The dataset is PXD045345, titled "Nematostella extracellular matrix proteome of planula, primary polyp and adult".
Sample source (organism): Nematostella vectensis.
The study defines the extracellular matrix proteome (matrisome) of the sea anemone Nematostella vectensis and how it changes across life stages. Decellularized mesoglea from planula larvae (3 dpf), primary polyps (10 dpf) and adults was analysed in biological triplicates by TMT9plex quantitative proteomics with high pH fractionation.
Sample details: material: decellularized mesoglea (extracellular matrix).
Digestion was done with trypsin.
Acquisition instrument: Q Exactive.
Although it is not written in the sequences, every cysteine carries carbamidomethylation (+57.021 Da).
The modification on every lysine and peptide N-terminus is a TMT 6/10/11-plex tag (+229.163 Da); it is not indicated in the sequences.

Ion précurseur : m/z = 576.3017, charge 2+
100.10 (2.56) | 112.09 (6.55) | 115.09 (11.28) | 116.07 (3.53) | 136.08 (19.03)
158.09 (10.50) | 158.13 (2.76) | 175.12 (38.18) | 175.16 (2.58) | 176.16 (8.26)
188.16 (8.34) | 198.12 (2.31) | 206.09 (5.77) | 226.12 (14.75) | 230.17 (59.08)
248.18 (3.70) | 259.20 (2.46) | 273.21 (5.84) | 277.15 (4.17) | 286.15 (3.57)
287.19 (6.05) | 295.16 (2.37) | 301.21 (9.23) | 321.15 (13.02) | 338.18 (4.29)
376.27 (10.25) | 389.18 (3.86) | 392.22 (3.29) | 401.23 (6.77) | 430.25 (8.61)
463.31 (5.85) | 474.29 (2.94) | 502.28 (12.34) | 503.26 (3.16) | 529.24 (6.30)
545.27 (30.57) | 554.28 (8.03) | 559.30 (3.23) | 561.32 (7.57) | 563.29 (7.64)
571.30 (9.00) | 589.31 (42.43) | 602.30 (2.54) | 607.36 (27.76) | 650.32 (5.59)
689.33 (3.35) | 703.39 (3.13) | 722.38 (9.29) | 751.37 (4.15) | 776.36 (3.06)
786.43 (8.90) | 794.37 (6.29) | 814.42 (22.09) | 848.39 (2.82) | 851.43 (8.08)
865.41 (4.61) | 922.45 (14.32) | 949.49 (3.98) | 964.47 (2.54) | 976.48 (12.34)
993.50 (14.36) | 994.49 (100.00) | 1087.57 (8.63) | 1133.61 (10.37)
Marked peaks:
* 175.12 = y1
* 338.18 = y2
* 563.29 = y4
* 650.32 = y5
* 751.37 = y6
* 865.41 = y7
* 287.19 = b1
* 401.23 = b2
* 502.28 = b3
* 589.31 = b4
* 814.42 = b6
* 158.09 = y1-17
* 321.15 = y2-17
* 848.39 = y7-17
* 571.30 = b4-18
* 259.20 = a1
* 474.29 = a3
* 561.32 = a4
* 786.43 = a6
* 389.18 = int(PQY)
* 112.09 = immonium R-17
* 136.08 = immonium Y
* 230.17 = cleaved tag
Top hit: GNTSPQYR (high, 99%)
Mods: only the fixed ones; Molecular formula: C46[13C]4H79N14[15N]O16; Matched intensity: 43%; From protein: Hedgehog protein (A9UIA7); Order not fixed by the main ion series: P5-Q6